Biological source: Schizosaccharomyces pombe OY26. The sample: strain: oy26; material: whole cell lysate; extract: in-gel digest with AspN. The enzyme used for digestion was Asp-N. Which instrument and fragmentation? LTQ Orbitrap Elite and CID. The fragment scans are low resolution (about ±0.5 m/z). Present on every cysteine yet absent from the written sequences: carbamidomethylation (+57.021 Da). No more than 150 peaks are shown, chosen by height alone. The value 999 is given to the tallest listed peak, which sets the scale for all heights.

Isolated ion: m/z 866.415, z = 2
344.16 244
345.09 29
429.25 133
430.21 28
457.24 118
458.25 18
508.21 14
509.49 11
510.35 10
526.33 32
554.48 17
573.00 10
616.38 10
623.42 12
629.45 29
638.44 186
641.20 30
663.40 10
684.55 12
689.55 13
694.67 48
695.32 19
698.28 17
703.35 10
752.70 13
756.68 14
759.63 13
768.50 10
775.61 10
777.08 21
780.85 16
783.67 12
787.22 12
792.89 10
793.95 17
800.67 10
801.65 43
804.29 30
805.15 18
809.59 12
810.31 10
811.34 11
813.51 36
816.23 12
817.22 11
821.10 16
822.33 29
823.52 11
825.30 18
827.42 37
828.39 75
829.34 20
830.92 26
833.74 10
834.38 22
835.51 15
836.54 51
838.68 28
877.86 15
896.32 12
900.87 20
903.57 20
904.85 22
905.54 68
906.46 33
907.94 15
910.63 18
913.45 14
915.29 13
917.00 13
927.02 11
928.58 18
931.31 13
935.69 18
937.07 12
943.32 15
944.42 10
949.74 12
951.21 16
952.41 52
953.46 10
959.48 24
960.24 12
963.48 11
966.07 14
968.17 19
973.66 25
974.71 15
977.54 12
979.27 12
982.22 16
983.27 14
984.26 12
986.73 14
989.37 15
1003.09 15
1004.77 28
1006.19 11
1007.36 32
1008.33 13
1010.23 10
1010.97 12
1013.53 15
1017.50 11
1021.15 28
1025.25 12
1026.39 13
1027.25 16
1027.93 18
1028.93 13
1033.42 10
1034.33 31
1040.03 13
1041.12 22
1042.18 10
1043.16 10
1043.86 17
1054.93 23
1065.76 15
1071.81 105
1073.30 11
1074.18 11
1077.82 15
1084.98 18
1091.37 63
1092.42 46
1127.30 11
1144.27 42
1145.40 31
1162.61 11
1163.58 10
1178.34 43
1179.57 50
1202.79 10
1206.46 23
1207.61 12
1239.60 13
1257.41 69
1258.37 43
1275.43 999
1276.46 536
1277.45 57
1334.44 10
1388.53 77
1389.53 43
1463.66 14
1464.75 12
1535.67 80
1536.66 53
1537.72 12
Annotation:
804.29  y6
1034.33  y8 +ET
1178.34  y10 +SG
1275.43  y11 +P
638.44  y11++
1388.53  y12 +L
1535.67  y13 +F
344.16  b3 +PVF
457.24  b4 +L
827.42  b8
1206.46  b11 +TYD
1257.41  y11-H2O
429.25  a4
458.25  b4 iso1
805.15  y6 iso1
1207.61  b11 iso1
1276.46  y11 iso1
1389.53  y12 iso1
1536.66  y13 iso1
Assignment: PVFLPSGETYDQEHL (confident, 99%)
Modifications: none; Molecular formula: C79H114N18O26; Calculated mass: 1730.8152 Da; Protein match: Phospho-2-dehydro-3-deoxyheptonate aldolase, tyrosine-inhibited (aro4, Q9UT09); Location: 3-17; Neutral mass: 1730.815 Da; Order not fixed by the main ion series: P1-V2, S6-G7, Y10-D11, Q12-L15